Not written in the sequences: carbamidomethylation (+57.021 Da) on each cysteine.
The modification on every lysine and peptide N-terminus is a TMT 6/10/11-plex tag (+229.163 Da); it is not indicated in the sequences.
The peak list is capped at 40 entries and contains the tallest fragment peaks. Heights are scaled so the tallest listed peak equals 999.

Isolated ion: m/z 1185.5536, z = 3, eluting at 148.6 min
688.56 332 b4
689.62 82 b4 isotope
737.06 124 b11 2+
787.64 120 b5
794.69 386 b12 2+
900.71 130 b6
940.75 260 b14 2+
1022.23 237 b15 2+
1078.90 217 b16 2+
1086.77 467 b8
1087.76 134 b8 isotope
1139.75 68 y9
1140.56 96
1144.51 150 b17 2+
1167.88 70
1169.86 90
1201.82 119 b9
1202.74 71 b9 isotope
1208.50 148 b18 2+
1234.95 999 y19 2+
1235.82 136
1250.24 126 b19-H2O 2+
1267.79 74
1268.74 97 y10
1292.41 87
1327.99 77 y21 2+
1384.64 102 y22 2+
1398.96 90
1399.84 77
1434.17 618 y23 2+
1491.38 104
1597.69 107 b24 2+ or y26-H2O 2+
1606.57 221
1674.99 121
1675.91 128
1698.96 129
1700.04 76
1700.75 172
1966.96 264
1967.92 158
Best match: LTEDVLADDRDDYEYLMQ[Deamidated]TSTYYYSVR, probability 45%

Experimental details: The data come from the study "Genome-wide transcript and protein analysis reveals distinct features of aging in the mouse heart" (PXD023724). Biological source: Mus musculus. Experimental condition: strain: Diversity Outbred; material: heart; mixed in run: 10 mice of ages 6, 12 and 18 months, both sexes. The enzyme used for digestion was trypsin. Spectra from Orbitrap Fusion, fragmentation method CID. Fragment masses are of low resolution, good to about 0.5 m/z.